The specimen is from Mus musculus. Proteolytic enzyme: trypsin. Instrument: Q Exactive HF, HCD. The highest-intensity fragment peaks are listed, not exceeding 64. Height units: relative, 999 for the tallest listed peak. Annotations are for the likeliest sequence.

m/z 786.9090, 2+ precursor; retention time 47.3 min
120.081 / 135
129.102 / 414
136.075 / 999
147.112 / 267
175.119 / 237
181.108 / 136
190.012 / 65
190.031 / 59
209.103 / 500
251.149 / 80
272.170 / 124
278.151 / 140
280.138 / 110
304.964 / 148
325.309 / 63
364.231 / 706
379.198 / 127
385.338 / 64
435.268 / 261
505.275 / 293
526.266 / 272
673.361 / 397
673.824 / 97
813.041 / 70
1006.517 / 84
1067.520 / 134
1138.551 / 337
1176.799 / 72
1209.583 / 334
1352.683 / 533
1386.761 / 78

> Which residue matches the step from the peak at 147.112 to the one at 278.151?
A gap of 131.039 fits methionine (M), residue mass 131.040.

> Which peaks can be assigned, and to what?
120.081: F immonium | 129.102: y1-H2O | 147.112: y1 | 278.151: y2 | 280.138: int(HAA) | 364.231: b3 | 379.198: y3 | 435.268: b4 | 526.266: y4 | 673.824: y13²⁺ | 1067.520: y10 | 1138.551: y11 | 1209.583: y12

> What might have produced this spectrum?
ILHAAGAQGEVFTMK (near certain)

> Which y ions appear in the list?
y1, y2, y3, y4, y10, y11, y12 and y13.

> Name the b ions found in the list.
b3 and b4.

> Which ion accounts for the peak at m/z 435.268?
m/z: 435.268 | Ion: b4 | Description: the first 4 residues (ILHA), charge 1+

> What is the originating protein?
Protein Mdm4 (Mdm4, O35618), residues 36 to 50.